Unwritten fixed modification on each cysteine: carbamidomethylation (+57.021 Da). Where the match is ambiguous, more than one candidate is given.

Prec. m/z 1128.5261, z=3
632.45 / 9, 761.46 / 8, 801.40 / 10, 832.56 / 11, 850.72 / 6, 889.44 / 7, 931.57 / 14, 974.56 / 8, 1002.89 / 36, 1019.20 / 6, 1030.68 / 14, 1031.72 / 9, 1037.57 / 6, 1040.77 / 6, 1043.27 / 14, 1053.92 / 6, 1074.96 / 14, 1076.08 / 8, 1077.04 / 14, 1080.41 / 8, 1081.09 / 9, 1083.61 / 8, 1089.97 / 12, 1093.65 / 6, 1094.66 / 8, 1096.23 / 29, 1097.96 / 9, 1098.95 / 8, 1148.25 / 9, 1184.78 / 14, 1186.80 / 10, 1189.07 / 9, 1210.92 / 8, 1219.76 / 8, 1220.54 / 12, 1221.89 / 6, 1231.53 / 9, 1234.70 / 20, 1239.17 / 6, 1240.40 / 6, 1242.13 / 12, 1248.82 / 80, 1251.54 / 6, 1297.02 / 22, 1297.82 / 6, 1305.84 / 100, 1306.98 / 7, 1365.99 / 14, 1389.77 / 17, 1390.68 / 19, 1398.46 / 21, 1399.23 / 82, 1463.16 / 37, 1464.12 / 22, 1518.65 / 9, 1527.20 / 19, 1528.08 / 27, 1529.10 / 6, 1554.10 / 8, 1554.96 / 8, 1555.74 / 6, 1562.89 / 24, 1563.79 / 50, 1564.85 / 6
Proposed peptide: VCAEEWNGGETFGCSVREEGVVVAEESIRK (prob. 99%)
Formula: C142H223N41O51S2
Theoretical neutral mass: 3382.5558 Da
Precursor error: +0.2 ppm
Backbone bonds with an ion: 14 of 29
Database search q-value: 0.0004
From protein: Ig-like domain-containing protein (A0A8V0XEJ5)
Protein positions: 187-216
Residues the ladder does not order: V1-C2, W6-N7, G9-F12, G13-S15, V16-E19, G20-V21, E26-K30
Peak labels: 632.45 = y5 | 761.46 = y6 | 832.56 = y7 | 850.72 = y15++ | 889.44 = b7 | 931.57 = y8 | 1002.89 = y18++ | 1030.68 = y9 | 1031.72 = y9 13C | 1186.80 = y11 | 1219.76 = y22++ | 1239.17 = y23-H2O++ | 1398.46 = y25++ | 1463.16 = y26++ | 1527.20 = y27++ | 1562.89 = y28++

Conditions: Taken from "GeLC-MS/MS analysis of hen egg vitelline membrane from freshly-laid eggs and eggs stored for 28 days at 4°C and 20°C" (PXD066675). In terms of species, the sample is from Gallus gallus. Sample details: strain: Lohmann Tradition laying hens; material: egg vitelline membrane; time: 0 days (freshly laid); treatment: none (freshly laid). For digestion, trypsin was used. Instrument = LTQ Orbitrap Velos. Low-resolution MS/MS; allow 0.5 m/z on fragment masses.